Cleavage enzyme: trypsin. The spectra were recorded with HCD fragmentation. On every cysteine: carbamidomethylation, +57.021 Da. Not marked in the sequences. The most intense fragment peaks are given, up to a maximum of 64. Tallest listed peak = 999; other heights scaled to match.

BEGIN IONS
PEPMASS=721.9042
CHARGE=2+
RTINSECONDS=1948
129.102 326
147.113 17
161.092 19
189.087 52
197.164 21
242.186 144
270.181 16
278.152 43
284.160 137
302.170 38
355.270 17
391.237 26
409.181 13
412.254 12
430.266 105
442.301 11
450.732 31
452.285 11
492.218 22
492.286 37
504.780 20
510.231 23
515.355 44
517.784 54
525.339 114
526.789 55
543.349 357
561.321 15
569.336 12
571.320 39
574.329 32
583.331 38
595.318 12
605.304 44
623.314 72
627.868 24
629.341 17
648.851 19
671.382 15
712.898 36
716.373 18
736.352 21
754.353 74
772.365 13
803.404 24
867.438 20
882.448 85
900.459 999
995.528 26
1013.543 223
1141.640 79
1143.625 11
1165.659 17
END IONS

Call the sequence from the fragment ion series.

The precursor ion (m/z 721.9042, charge 2+) has a neutral mass of 1441.794 Da.

The y series is read from the C-terminus and starts from water plus a proton (19.018):
y1 147.113: +128.095 = K
y2 278.152: +131.039 = M
y3 391.237: +113.085 = L/I
y4 492.286: +101.049 = T
y5 629.341: +137.055 = H
y6 716.373: +87.032 = S
y7 803.404: +87.031 = S
y8 900.459: +97.055 = P
y9 1013.543: +113.084 = L/I
y10 1141.640: +128.097 = K
From: last y ion; to: whole peptide (MH+); difference: 301.16 = an open gap

b series, read from the N-terminus, beginning at a proton (1.007):
b2 189.087: +188.080 = a gap consistent with G + M, or S + T
b3 302.170: +113.083 = L/I
b4 430.266: +128.096 = K
b5 543.349: +113.083 = L/I
b 1165.659: +622.310 = an open gap
Last b -> MH+ - H2O (whole peptide): 259.13 = a gap consistent with K + M

Result: <188.080>LKLPSSHTLMK, incomplete where a mass is shown. I and L are not distinguished.

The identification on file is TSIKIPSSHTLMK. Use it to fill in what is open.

The gap of 188.080 is TS, calculated 188.080.
Its calculated mass is 1441.796 Da, and the precursor gives 1441.794.

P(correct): 99%
Ion assignments:
| m/z | ion |
|---|---|
| 900.459 | y8 |
| 543.349 | b5 |
| 129.102 | y1-H2O |
| 1013.543 | y9 |
| 242.186 | int(IK) |
| 284.160 | b3-H2O |
| 525.339 | b5-H2O |
| 430.266 | b4 |
| 882.448 | y8-H2O |
| 1141.640 | y10 |
| 623.314 | int(PSSHTL) |
| 526.789 | b10(2+) |
| 517.784 | b10-H2O(2+) |
| 189.087 | b2 |
| 515.355 | a5 |
| 278.152 | y2 |
| 571.320 | y10(2+) |
| 583.331 | b11(2+) |
| 302.170 | b3 |
| 492.286 | y4 |
| 712.898 | precursor-H2O(2+) |
| 574.329 | b11-H2O(2+) |
| 450.732 | y8(2+) |
| 391.237 | y3 |
| 995.528 | y9-H2O |
| 803.404 | y7 |
| 627.868 | y11(2+) |
| 510.231 | int(PSSHT) |
| 161.092 | a2 |
| 648.851 | b12(2+) |
| 716.373 | y6 |
| 147.113 | y1 |
| 355.270 | int(IKI) |
| 1165.659 | b11 |
| 629.341 | y5 |
| 671.382 | y12(2+) |
| 409.181 | int(PSSH) |
| 412.254 | b4-H2O |
| 442.301 | int(SIKI) |